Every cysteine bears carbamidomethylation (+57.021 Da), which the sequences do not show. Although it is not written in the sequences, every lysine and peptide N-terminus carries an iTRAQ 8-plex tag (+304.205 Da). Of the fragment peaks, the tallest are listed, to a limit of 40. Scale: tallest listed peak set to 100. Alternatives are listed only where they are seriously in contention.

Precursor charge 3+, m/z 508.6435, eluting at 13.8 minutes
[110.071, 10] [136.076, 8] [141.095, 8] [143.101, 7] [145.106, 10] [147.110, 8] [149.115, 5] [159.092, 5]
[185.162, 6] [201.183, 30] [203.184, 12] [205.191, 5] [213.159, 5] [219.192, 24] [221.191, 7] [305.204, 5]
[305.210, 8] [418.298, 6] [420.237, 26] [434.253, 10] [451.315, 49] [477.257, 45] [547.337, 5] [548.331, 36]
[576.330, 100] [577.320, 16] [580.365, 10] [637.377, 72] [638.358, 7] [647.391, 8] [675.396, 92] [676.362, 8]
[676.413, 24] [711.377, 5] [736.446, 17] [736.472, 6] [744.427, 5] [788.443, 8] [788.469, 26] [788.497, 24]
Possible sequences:
1. DGVVLVGEK (99%)
Formula: C54[13C]14H118N16[15N]2O20
Precursor mass error: -6.1 ppm
Backbone bonds with an ion: 8 of 8
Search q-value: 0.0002
Precursor neutral mass: 1522.909 Da
Order taken from the database: none
Assigned peaks:
[110.071, 10](n/a) [136.076, 8](n/a) [141.095, 8](n/a) [143.101, 7](n/a) [145.106, 10](n/a) [147.110, 8](n/a) [149.115, 5](n/a) [159.092, 5](n/a)
[185.162, 6](n/a) [201.183, 30](n/a) [203.184, 12](n/a) [205.191, 5](n/a) [213.159, 5](internal-VL) [219.192, 24](n/a) [221.191, 7](n/a) [305.204, 5](n/a)
[305.210, 8](tag ion) [418.298, 6](n/a) [420.237, 26](b1) [434.253, 10](n/a) [451.315, 49](y1) [477.257, 45](b2) [547.337, 5](n/a) [548.331, 36](a3)
[576.330, 100](b3) [577.320, 16](n/a) [580.365, 10](y2) [637.377, 72](y3) [638.358, 7](n/a) [647.391, 8](n/a) [675.396, 92](b4) [676.362, 8](n/a)
[676.413, 24](n/a) [711.377, 5](n/a) [736.446, 17](y4) [736.472, 6](n/a) [744.427, 5](n/a) [788.443, 8](n/a) [788.469, 26](b5) [788.497, 24](n/a)

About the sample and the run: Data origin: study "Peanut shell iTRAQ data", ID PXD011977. Sample from Arachis hypogaea. Recorded for this sample: run type: fraction series; material: shell; extract: high-pH reversed-phase peptide fraction; itraq channels: mixed treatment conditions. Digestion: trypsin. These spectra were measured on TripleTOF 5600.